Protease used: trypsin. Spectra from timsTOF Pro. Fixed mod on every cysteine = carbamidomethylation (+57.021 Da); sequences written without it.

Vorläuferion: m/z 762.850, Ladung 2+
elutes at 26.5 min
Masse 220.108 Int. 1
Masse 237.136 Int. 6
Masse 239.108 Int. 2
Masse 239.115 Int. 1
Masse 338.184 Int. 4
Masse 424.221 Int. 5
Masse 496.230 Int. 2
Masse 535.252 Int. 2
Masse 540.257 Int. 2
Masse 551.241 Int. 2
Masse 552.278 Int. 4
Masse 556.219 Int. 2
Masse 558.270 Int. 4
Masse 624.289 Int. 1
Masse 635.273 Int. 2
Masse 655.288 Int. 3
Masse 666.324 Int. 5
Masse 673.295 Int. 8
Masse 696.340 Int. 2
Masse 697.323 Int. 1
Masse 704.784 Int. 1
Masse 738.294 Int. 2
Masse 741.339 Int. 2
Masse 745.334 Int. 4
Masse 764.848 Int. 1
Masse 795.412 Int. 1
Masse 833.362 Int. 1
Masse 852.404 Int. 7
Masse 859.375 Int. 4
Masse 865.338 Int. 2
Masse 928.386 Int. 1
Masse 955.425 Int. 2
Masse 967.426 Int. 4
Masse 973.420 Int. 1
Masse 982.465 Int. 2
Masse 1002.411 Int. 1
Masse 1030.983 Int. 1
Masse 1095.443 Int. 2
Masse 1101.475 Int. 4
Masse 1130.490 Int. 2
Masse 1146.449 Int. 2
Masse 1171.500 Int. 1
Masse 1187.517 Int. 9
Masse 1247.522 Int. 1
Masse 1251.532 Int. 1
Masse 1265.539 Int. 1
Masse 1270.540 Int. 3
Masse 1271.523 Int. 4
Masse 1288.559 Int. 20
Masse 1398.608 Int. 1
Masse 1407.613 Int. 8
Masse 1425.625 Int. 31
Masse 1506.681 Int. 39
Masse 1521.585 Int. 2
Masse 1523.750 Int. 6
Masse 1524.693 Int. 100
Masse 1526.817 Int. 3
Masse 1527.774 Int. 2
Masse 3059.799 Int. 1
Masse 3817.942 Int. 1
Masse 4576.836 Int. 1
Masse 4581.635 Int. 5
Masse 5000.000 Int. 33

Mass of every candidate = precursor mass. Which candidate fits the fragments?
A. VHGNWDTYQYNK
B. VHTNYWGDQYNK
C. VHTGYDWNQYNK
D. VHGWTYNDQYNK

Candidate C. Totals of matched b and y ions: 8 for A, 10 for B, 17 for C and 8 for D.

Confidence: secure
Peaks accounted for: {"y3": 424.221, "y4": 552.278, "y5": 666.324, "y6": 852.404, "y7": 967.426, "y8": 1130.490, "y9": 1187.517, "y10": 1288.559, "y11": 1425.625, "b2": 237.136, "b3": 338.184, "b5": 558.270, "b6": 673.295, "b7": 859.375, "b8": 973.420, "b9": 1101.475, "b9 2+": 551.241, "y4-NH3": 535.252, "y10-H2O": 1270.540, "y10-NH3": 1271.523, "y11-H2O": 1407.613, "b5-H2O": 540.257, "b6-H2O": 655.288, "b10-NH3": 1247.522, "precursor": 1524.693}